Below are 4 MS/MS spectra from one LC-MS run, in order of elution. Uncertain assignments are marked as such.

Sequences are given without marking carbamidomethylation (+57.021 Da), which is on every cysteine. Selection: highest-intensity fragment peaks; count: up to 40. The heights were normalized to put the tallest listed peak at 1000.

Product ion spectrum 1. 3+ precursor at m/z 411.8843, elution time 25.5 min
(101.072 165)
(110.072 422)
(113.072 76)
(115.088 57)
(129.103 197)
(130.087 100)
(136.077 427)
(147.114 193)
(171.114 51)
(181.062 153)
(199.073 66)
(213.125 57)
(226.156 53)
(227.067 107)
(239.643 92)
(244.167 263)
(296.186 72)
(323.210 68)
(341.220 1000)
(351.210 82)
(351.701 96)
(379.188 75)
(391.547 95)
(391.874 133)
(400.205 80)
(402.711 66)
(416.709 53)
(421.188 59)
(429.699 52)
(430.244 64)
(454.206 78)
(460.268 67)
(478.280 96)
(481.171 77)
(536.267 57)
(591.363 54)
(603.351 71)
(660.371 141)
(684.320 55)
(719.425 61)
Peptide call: Q[+0.9840]DNRQIHPPK - tentative, 50% or QDN[+0.9840]RQIHPPK - tentative, 40% or QDNRQ[+0.9840]IHPPK - doubtful, 5%
Organism: Homo sapiens
Peaks accounted for, taking the likeliest candidate:
imm. Q: 101.072
imm. H: 110.072
y1-H2O: 129.103
y1-NH3: 130.087
y1: 147.114
y3++: 171.114
y2-H2O: 226.156
b2-H2O: 227.067
y4++: 239.643
y2: 244.167
y5++: 296.186
y3-H2O: 323.210
y3: 341.220
y6-NH3++: 351.701
y4-H2O: 460.268
y4: 478.280
y5: 591.363
y6: 719.425

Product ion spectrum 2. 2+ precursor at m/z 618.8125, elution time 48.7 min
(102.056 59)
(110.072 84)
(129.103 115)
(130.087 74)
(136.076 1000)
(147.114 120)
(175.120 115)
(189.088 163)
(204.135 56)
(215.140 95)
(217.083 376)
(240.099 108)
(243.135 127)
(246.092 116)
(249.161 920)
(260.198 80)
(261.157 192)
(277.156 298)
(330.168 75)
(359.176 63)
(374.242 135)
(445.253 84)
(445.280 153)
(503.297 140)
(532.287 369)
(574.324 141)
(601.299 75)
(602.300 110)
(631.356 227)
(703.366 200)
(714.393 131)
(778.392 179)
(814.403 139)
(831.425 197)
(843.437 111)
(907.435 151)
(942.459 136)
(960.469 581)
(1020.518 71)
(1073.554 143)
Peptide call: YLEQQ[+0.9840]EGQLK - confident, 99%
Molecular formula: C54H85N13O20; Calculated monoisotopic mass: 1235.6034 Da; Organism: Homo sapiens; Residues the ladder does not order: G7-Q8
Peaks accounted for:
imm. E: 102.056
y1-H2O: 129.103
y1-NH3: 130.087
imm. Y: 136.076
y1: 147.114
internal LE-CO: 215.140
internal LE: 243.135
a2: 249.161
y2: 260.198
b2: 277.156
y4: 445.280
y5: 574.324
y6: 703.366
y7-NH3: 814.403
y7: 831.425
y8-H2O: 942.459
y8: 960.469
y9: 1073.554
Probably co-isolated: SELEM[+15.9949]VSGNVR (2+), giving y1 175.120, b2 217.083, b3 330.168, y4 445.253, y5 532.287, y6 631.356, y7 778.392, y8 907.435, y9 1020.518

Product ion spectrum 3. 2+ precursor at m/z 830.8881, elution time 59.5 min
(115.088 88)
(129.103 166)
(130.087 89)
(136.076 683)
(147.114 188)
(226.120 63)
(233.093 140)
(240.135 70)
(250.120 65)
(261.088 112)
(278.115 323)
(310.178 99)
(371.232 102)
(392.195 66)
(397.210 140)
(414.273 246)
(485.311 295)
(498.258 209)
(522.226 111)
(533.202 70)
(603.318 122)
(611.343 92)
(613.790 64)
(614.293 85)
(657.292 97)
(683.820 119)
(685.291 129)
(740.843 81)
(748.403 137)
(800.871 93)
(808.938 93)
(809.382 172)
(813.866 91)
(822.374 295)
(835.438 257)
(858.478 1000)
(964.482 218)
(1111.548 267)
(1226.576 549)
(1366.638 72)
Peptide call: YNR[+0.9840]DFESHITSYK - confident, 99%
Molecular formula: C74H105N19O25; Calculated monoisotopic mass: 1659.7529 Da; Residues the ladder does not order: Y1-N2
Peaks accounted for:
y1-H2O: 129.103
y1-NH3: 130.087
imm. Y: 136.076
y1: 147.114
a2: 250.120
b2-NH3: 261.088
b2: 278.115
y2: 310.178
y3: 397.210
y4: 498.258
b4-NH3: 533.202
y5: 611.343
y10++: 613.790
y10++ iso1: 614.293
y11-NH3++: 683.820
y12-NH3++: 740.843
y6: 748.403
parent-NH3++: 822.374
y7: 835.438
y8: 964.482
y9: 1111.548
y10: 1226.576
y11-NH3: 1366.638

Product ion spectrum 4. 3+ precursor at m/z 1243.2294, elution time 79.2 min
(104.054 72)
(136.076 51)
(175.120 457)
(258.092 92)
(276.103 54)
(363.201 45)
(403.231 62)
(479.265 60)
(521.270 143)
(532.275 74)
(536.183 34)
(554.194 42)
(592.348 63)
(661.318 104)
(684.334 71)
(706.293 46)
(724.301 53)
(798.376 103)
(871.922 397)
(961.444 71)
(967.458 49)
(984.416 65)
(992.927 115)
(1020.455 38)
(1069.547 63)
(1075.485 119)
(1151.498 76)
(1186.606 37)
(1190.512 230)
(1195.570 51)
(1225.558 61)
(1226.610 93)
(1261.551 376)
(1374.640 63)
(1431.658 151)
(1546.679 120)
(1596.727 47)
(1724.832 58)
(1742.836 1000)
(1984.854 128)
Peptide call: QKSKSSQSSTLSHSNRGSMYDGLADNYNYGTTSR - fairly confident, 90%
Molecular formula: C152H239N49O59S; Calculated monoisotopic mass: 3726.6928 Da; Organism: Homo sapiens; Residues the ladder does not order: Q1-R16, G17-Y20, G30-T31, T32-S33
Peaks accounted for:
imm. M: 104.054
imm. Y: 136.076
y1: 175.120
internal GSM-H2O: 258.092
internal GSM: 276.103
y3: 363.201
y5: 521.270
y6: 684.334
y7: 798.376
y8: 961.444
y18-NH3++: 984.416
y18++: 992.927
y9: 1075.485
y10: 1190.512
y11: 1261.551
y12: 1374.640
y13: 1431.658
y14: 1546.679
y18: 1984.854

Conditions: Sample: Homo sapiens. Sample details: material: saliva; clinical group: healthy. The digest was prepared with trypsin. Fragmentation was carried out by HCD.